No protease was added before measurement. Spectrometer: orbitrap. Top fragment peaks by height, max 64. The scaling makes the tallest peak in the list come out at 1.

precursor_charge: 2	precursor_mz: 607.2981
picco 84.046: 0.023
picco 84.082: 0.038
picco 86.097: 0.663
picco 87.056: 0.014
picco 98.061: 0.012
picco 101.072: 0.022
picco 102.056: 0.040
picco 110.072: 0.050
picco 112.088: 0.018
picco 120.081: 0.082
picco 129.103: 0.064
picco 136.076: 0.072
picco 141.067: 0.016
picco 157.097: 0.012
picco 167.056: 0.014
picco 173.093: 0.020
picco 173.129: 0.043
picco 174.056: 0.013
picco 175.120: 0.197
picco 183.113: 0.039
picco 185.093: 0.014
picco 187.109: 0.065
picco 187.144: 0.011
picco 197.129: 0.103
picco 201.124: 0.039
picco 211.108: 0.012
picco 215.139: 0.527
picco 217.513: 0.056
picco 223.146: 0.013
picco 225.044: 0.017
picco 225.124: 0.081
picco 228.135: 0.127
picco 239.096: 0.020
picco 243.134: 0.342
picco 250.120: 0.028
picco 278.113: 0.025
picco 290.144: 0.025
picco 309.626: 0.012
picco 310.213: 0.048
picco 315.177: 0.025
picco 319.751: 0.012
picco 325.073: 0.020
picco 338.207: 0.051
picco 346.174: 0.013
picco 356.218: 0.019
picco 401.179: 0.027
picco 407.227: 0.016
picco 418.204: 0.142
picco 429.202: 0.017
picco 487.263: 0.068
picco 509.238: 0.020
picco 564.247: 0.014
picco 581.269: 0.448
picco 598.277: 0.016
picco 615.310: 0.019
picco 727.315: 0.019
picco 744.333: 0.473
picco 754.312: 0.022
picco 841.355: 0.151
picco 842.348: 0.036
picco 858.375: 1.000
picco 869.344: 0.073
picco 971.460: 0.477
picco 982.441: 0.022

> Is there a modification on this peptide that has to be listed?
None.

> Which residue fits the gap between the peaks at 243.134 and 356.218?
Here the gap is 113.084, a match for leucine or isoleucine (L/I) with its residue mass of 113.084.

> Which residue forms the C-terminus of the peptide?
R, that is, arginine.

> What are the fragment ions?
y1 (175.12); y2 (290.14); y3 (418.20); y4 (581.27); y5 (744.33); y6 (858.38); y7 (971.46); b2 (243.13); b3 (356.22); y3-NH3 (401.18); y4-NH3 (564.25); y6-NH3 (841.36); b2-H2O (225.12); b3-H2O (338.21); b5-H2O (615.31); a1 (102.06); a2 (215.14); int. IN (228.14); int. NY-CO (250.12); int. NY (278.11); E-H2O immonium (84.05); L/I immonium (86.10); N immonium (87.06); Q immonium (101.07); R-NH3 immonium (112.09); Y immonium (136.08)

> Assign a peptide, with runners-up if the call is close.
1. ELINYYQDR [high]

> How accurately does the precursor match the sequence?
Computed m/z 607.2960, giving +3.4 ppm error.

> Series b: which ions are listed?
b2 and b3.

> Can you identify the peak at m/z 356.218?
Peak m/z 356.218 -> b3: the first 3 residues (ELI), charge 1+.